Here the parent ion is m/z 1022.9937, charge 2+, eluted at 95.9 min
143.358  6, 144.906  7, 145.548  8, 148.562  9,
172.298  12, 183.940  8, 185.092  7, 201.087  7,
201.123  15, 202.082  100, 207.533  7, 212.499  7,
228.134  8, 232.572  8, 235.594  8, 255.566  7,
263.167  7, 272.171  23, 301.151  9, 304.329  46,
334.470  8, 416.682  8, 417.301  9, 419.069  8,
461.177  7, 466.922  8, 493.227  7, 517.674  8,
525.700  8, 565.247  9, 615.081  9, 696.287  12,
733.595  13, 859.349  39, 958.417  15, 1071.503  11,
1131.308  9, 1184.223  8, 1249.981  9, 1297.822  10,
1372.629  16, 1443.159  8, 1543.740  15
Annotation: 565.247 -> y5 | 696.287 -> y6 +M | 859.349 -> y7 +Y | 958.417 -> y8 +V | 1071.503 -> y9 +I | 1372.629 -> y12 +SDV | 202.082 -> b2 +SN | 301.151 -> b3 +V
Best candidate: SNVTTGLSDVIVYMSSEDK [90%]
Modified residues: none
Molecular formula: C86H141N21O34S
Theoretical neutral mass: 2043.9671 Da
Precursor error: +2.8 ppm
Cleavages seen: 8 of 18
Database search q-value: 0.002
Precursor neutral mass: 2043.973 Da
Specificity: one end was not made by the enzyme
Residues the ladder does not order: S1-N2, T4-L7, S8-V10, S15-K19

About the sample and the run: Digest: trypsin. Instrument used: Q Exactive.